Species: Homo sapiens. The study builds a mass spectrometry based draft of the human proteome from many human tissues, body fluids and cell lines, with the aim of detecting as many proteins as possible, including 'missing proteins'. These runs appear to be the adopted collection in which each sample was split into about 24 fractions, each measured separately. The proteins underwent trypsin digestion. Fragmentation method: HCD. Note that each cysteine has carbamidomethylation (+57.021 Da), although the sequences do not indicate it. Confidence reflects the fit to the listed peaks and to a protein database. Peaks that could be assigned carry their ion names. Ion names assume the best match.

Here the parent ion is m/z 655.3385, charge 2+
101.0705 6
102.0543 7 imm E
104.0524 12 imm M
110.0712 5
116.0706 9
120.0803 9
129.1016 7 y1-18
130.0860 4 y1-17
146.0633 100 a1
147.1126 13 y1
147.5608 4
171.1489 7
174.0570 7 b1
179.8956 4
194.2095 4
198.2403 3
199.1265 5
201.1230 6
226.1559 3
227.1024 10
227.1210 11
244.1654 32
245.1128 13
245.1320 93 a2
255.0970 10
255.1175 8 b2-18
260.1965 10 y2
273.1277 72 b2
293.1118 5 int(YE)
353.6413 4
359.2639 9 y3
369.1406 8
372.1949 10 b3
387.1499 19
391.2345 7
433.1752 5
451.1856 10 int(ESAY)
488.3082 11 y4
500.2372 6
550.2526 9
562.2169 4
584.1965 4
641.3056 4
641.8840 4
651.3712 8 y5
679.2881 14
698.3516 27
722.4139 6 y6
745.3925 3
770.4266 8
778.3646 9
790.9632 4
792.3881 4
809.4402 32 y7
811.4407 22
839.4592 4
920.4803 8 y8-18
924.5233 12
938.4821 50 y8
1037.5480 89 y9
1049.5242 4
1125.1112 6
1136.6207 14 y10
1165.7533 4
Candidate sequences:
1. [+42.0106]-MVVESAYEVIK [99%]
Modifications: acetylation on the N-terminus; Intensity explained: 64%; Source protein: L-lactate dehydrogenase B chain (LDHB, P07195); Position in protein: 234-244; Observed mass: 1308.662 Da; Order not fixed by the main ion series: none